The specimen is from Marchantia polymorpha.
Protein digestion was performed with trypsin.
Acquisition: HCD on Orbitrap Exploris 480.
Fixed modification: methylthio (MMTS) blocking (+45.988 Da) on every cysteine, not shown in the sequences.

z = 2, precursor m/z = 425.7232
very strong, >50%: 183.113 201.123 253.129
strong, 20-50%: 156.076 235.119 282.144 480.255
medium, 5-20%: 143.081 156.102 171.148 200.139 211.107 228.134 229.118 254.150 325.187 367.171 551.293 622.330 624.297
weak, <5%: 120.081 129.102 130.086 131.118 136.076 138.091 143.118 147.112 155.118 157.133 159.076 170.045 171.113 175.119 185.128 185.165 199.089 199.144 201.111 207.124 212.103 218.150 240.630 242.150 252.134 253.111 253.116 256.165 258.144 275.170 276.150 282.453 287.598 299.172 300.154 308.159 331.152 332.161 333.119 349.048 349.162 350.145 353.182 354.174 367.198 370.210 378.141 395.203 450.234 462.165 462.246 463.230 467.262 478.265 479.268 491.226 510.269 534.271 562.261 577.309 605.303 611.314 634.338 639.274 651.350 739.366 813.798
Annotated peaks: 143.08 internal AA; 143.12 internal VA-CO; 156.08 y1; 157.13 internal AL-CO; 171.11 internal VA; 185.13 internal AL; 200.14 internal LN-CO; 201.12 a2; 211.11 b2-H2O; 212.10 internal NP; 228.13 internal LN; 229.12 b2; 235.12 y2-H2O; 240.63 y4++; 242.15 internal VAA; 253.13 y2; 256.17 internal AAL; 276.15 y5++; 282.14 b3-H2O; 299.17 internal ALN; 300.15 b3; 325.19 internal LNP; 349.16 y3-H2O; 350.15 y3-NH3; 353.18 b4-H2O; 367.17 y3; 370.21 internal AALN; 462.25 y4-H2O; 463.23 y4-NH3; 480.26 y4; 534.27 y5-NH3; 551.29 y5; 605.30 y6-NH3; 622.33 y6
Matches:
1. EVAALNPH 0.99
Modifications: none
Elemental formula: C37H59N11O12
Matched intensity: 71%
Bonds covered: 6 of 7
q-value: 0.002
Protein: LysM domain-containing protein (AXG93_4448s1050, A0A176VD03)
Position in protein: 1737-1744
Organism: Marchantia polymorpha
Observed mass: 849.432 Da
Order taken from the database: E1-V2